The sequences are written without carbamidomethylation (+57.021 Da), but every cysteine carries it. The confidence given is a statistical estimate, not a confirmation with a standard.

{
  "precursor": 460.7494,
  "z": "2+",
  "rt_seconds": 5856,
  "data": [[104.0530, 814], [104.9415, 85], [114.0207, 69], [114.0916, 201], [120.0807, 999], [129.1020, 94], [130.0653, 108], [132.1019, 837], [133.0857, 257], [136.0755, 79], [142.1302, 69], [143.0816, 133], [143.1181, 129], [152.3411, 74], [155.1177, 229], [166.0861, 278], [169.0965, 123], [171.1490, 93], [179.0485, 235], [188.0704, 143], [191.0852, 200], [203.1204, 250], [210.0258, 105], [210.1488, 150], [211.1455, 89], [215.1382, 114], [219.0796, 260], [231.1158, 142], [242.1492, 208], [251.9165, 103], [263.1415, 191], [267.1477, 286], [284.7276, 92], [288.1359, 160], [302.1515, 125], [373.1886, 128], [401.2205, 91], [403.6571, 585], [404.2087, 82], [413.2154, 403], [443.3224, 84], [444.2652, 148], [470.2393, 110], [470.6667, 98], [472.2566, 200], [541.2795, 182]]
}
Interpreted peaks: 132.10 (y1); 263.14 (y2); 231.12 (b2); 288.14 (b3); 401.22 (b4); 472.26 (b5); 114.09 (y1-H2O); 203.12 (a2); 444.27 (a5); 242.15 (int. GIA); 302.15 (int. MGI); 373.19 (int. MGIA); 104.05 (imm. M)
Candidates: {"VMGIAVSML": "99%"}
Chemical formula: C40H73N9O11S2 | Mass error: -3.1 ppm | Intensity explained: 36% | Cleavages seen: 6 of 8 | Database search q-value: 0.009 | From protein: Mitochondrial carrier homolog 1 (MTCH1, Q9NZJ7) | Position in protein: 316-324 | Protein's organism: Homo sapiens | Neutral mass: 919.484 Da

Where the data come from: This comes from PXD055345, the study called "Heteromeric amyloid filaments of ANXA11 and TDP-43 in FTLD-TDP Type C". Organism of origin: Homo sapiens. Conditions of this sample: material: prefrontal cortex, sarkosyl-insoluble filament extract; clinical group: FTLD-TDP type C; extract: sarkosyl-insoluble, chymotrypsin digest; fraction: 2. The proteins had been digested by chymotrypsin. Fragmentation: HCD; instrument: Q Exactive Plus.